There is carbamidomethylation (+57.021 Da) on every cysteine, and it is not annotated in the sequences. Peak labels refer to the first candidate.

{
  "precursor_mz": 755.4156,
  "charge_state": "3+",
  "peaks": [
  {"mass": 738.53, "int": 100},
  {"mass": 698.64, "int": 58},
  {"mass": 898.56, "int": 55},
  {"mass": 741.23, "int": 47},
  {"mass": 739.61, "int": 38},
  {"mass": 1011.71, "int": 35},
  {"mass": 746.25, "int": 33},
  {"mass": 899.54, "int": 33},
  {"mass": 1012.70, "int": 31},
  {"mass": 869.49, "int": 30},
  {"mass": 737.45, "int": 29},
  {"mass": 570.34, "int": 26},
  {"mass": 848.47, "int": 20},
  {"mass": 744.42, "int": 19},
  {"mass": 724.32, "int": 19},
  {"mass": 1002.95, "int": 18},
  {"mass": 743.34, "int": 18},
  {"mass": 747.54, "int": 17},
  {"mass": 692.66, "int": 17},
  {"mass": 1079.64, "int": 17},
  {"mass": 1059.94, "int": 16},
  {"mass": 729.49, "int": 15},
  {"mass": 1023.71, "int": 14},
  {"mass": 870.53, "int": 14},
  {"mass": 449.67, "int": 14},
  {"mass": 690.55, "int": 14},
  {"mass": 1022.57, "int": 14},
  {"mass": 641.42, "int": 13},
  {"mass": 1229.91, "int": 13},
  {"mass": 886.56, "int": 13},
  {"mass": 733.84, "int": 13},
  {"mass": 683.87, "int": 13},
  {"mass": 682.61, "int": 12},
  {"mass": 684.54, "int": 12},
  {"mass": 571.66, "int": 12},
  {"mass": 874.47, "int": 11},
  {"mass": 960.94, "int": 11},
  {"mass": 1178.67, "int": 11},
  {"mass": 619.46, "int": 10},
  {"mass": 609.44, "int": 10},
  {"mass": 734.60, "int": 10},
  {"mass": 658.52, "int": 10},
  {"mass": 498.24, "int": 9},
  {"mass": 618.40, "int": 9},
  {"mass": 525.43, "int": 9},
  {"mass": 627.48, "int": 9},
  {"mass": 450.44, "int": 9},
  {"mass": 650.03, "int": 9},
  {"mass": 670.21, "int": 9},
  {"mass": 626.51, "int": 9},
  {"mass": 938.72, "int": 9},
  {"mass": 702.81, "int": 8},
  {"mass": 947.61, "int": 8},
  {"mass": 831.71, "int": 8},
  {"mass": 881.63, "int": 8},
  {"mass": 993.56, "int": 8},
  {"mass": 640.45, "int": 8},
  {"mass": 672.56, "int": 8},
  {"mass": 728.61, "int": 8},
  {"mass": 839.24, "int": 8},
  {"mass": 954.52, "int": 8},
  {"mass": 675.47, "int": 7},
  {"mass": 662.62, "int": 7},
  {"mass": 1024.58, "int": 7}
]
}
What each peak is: 738.53 y7 | 698.64 y13++ | 898.56 y8 | 739.61 y7 iso1 | 1011.71 y9 | 899.54 y8 iso1 | 869.49 b8 | 570.34 y5 | 1059.94 b20++ | 870.53 b8 iso1 | 641.42 y6 | 683.87 b13++ | 618.40 b12-H2O++ | 627.48 b12++ | 650.03 y12++ | 993.56 y9-H2O or b19-H2O++
Peptide call: SEKPVSIQPSSILCPAPVLNK - near certain
Modified residues: only the fixed ones
Calculated monoisotopic mass: 2263.2246 Da
Mass error: +0.2 ppm
Bonds covered: 8 of 20

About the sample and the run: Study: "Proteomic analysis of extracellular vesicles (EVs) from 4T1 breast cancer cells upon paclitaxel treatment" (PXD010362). This sample is of Mus musculus origin. Data were collected on LTQ Orbitrap Elite. Fragments were measured at unit resolution, so match them within 0.5 m/z.